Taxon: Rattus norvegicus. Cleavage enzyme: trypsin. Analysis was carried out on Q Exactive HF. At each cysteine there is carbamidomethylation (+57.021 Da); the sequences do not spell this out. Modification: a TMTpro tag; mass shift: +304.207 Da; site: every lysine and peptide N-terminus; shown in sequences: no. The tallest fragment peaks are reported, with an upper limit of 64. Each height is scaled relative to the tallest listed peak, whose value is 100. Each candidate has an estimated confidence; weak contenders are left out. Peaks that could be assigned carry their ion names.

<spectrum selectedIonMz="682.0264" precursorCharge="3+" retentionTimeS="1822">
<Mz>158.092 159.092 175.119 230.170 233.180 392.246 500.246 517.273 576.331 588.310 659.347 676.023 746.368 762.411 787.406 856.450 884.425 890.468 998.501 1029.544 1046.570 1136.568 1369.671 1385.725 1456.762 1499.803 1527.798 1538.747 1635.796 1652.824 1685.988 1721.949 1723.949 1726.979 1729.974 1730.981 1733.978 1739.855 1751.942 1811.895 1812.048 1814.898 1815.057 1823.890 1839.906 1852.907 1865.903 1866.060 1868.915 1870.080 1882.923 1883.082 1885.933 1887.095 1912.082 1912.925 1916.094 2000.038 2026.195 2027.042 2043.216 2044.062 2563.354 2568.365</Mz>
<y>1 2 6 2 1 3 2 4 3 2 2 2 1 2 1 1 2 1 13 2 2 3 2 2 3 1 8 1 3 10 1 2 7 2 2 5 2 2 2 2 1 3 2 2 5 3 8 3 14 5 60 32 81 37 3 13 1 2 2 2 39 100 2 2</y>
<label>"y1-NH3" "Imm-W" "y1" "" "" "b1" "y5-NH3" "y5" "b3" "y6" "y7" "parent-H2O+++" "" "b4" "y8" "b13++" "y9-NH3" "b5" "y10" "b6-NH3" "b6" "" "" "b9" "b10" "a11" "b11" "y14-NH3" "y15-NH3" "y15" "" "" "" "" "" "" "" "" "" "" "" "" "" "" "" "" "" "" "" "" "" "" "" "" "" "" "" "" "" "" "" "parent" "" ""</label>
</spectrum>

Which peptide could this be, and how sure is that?
SPSWQRPNQAAPSTGR, probability 99%